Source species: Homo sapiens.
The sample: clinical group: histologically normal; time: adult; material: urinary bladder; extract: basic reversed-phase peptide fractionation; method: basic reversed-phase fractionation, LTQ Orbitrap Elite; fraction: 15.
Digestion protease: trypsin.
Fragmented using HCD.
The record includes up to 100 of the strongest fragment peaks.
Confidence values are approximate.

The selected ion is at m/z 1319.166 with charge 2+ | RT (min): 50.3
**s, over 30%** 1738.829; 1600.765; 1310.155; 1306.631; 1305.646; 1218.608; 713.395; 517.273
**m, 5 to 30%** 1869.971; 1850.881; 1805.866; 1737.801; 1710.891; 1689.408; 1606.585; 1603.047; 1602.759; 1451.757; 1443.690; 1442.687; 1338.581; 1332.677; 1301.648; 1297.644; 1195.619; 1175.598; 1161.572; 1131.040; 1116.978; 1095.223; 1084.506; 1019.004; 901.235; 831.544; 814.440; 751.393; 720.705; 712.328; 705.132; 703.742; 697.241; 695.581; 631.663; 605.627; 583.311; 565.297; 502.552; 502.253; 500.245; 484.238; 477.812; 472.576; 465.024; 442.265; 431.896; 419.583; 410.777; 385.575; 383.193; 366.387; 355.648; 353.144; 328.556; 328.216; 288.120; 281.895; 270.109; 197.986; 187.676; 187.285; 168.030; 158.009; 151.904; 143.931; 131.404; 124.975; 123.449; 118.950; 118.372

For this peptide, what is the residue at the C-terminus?
R = arginine.

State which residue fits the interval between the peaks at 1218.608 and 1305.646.
Delta = 87.038; match: serine (S) (residue mass 87.032).

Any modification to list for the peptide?
No modification to report.

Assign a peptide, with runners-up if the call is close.
EASITVSVLHGTHSGPSYTPVPGSTR (0.99)

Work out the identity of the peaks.
| m/z | ion |
|---|---|
| 270.109 | b(3)-H2O |
| 288.120 | b(3) |
| 383.193 | b(4)-H2O |
| 484.238 | b(5)-H2O |
| 500.245 | y(5)-NH3 |
| 502.253 | b(5) |
| 517.273 | y(5) |
| 583.311 | b(6)-H2O |
| 713.395 | y(7) |
| 814.440 | y(8) |
| 1019.004 | y(20)++ |
| 1161.572 | y(11) |
| 1175.598 | y(23)++ |
| 1195.619 | b(12) |
| 1218.608 | y(12) |
| 1305.646 | y(13) |
| 1310.155 | precursor-H2O++ |
| 1332.677 | b(13) |
| 1442.687 | y(14) |
| 1443.690 | y(14) M+1 |
| 1600.765 | y(16) |
| 1737.801 | y(17) |
| 1805.866 | b(18)-H2O |
| 1850.881 | y(18) |

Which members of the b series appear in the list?
b3, b5, b12 and b13.

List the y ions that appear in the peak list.
y5, y7, y8, y11, y12, y13, y14, y16, y17, y18, y20 and y23.

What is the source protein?
Basement membrane-specific heparan sulfate proteoglycan core protein (HSPG2, P98160), residues 2127 to 2152.

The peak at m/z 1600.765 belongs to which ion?
Peak at m/z 1600.765, assigned y(16): the last 16 residues (GTHSGPSYTPVPGSTR), charge 1+.